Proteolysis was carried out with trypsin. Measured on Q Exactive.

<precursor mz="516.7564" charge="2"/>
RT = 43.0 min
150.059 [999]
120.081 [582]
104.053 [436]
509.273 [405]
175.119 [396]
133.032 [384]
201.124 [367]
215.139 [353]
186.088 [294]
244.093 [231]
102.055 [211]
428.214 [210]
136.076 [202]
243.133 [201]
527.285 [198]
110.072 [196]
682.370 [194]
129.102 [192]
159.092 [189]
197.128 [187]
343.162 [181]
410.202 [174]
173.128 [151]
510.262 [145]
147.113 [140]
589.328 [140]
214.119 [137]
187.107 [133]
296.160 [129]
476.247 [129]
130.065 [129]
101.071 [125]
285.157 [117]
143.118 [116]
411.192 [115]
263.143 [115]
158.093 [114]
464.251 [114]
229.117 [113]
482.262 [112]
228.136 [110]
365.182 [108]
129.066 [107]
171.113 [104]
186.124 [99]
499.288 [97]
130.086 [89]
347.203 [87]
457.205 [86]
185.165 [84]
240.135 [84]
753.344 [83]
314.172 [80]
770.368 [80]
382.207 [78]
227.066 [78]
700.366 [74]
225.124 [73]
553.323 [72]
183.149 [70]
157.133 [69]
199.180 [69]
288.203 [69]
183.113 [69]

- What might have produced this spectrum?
  ELANVQDLM [confident, 99%]

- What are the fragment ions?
  imm. Q 101.07 | a1 102.06 | imm. M 104.05 | y1 150.06 | a2 215.14 | b2-H2O 225.12 | b2 243.13 | y2 263.14 | int(ANV) 285.16 | b3-H2O 296.16 | b3 314.17 | int(VQD) 343.16 | b4-H2O 410.20 | b4-NH3 411.19 | b4 428.21 | int(NVQD) 457.21 | a5 499.29 | b5-H2O 509.27 | b5-NH3 510.26 | b5 527.29 | b7-NH3 753.34 | b7 770.37

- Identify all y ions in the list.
  y1 and y2.

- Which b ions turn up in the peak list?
  b2, b3, b4, b5 and b7.

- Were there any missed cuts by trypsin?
  Zero missed sites.